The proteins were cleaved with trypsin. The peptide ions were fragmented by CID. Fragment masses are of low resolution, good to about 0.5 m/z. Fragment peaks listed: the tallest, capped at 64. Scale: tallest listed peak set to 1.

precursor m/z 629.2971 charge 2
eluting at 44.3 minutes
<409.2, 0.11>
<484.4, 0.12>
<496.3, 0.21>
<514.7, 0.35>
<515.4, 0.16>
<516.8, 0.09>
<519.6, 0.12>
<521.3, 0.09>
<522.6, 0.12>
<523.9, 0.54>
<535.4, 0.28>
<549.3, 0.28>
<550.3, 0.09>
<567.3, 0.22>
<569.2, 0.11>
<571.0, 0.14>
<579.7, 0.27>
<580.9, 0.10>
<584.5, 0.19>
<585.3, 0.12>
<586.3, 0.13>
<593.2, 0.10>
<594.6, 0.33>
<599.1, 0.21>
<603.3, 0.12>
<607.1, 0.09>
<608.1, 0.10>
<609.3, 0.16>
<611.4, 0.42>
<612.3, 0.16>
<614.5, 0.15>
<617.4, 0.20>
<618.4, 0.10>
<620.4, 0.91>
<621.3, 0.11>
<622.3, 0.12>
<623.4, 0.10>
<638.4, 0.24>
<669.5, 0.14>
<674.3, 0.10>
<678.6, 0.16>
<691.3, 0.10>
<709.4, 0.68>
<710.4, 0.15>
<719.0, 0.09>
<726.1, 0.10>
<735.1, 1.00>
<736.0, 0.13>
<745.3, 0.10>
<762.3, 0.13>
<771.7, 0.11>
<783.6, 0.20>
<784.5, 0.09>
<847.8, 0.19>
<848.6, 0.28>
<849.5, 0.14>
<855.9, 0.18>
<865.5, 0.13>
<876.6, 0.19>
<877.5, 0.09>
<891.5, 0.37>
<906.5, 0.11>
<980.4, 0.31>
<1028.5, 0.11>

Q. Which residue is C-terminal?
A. The residue is arginine (R).

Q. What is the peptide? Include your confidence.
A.
* NYDGVAAASFSR | confident, 99%

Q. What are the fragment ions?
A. {"y_3": 409.2, "y_4": 496.3, "y_5": 567.3, "y_6": 638.4, "y_7": 709.4, "y_9": 865.5, "y_10": 980.4, "b_5": 549.3, "b_7": 691.3, "b_8": 762.3, "b_7-NH3": 674.3, "b_8-NH3": 745.3, "precursor-H2O^2+": 620.4, "y_7 isotope": 710.4}